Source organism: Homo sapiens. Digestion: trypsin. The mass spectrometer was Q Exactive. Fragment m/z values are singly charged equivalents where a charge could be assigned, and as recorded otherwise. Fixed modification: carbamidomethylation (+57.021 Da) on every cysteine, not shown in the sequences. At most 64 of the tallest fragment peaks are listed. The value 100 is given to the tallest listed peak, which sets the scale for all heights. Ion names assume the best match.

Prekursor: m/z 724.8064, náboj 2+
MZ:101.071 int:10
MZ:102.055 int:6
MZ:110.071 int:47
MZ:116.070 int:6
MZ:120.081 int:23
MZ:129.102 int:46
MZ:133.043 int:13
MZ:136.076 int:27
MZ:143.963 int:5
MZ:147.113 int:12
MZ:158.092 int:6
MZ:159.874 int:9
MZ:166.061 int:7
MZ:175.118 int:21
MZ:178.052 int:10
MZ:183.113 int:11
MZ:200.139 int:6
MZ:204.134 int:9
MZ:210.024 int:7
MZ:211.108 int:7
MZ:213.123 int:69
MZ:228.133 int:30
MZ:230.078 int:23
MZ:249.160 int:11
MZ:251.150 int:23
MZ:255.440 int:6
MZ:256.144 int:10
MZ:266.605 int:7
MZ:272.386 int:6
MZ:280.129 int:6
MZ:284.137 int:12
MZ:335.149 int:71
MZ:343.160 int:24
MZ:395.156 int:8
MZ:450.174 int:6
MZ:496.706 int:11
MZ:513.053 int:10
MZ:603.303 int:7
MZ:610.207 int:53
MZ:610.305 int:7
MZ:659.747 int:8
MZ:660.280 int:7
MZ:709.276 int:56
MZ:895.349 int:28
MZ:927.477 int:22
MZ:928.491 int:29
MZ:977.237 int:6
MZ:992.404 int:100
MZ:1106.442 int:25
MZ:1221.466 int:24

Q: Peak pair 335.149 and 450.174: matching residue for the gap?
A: Here the gap is 115.025, a match for aspartate (D) with its residue mass of 115.027.

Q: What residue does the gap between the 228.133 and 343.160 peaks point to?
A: The interval measures 115.027 and matches aspartate (D), residue mass 115.027.

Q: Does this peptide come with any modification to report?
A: No modification to report.

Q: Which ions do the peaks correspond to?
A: 175.118 [y1 +R]; 335.149 [y2 +C]; 450.174 [y3 +D]; 610.207 [y4 +C]; 709.276 [y5 +V]; 895.349 [y6 +W]; 992.404 [y7 +P]; 496.706 [y7++]; 1106.442 [y8 +N]; 1221.466 [y9 +D]; 228.133 [b2 +LN]; 343.160 [b3 +D]; 158.092 [y1-NH3]; 659.747 [y10-NH3++]; 211.108 [b2-NH3]; 200.139 [a2]; 230.078 [ND internal]; 256.144 [PW-CO internal]; 284.137 [PW internal]; 133.043 [immonium C(cam)]

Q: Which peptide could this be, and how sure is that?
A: LNDNPWVCDCR
Probability correct: 0.99

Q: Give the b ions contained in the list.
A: b2 and b3.

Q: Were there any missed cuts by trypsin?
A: The peptide contains none.

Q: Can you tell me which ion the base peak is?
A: The ion y7 accounts for m/z 992.404: the last 7 residues (PWVCDCR), charge 1+.

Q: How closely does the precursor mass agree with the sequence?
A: The calculated value is m/z 724.8059, and the resulting error is +0.7 ppm.